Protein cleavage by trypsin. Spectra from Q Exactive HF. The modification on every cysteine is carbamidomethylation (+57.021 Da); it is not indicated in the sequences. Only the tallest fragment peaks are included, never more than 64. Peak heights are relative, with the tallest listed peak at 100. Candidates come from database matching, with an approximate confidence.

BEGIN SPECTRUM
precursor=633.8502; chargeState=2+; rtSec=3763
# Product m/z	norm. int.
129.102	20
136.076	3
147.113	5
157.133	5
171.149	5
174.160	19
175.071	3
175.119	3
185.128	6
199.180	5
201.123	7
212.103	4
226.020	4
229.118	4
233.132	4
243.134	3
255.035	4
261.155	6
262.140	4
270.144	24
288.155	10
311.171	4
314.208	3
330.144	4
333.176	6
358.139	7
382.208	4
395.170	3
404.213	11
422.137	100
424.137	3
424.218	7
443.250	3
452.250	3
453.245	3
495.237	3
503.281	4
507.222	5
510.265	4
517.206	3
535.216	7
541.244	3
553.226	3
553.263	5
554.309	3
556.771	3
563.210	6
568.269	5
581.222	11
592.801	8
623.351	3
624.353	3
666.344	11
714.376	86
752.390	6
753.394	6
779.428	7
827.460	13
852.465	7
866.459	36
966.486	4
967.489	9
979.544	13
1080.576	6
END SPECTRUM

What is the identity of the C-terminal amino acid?
Lysine, i.e. K.

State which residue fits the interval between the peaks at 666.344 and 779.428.
That is a gap of 113.084, so it matches leucine or isoleucine (L/I) (residue mass 113.084).

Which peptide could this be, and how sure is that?
SSLISIIEYNK
Confidence in the match: very strong, 99%

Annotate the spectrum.
y_7 866.459
b_3-H2O 270.144
y_1-H2O 129.102
y_8 979.544
y_5 666.344
b_3 288.155
y_3 424.218
y_6 779.428
y_2 261.155
y_4 553.263
y_1 147.113
Y immonium 136.076
SLI internal 314.208
SIIE internal 443.250
b_2 175.071

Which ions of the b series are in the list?
b2 and b3.

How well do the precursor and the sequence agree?
Error in ppm: -0.7 (calculated m/z 633.8506).

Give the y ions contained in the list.
y1, y2, y3, y4, y5, y6, y7 and y8.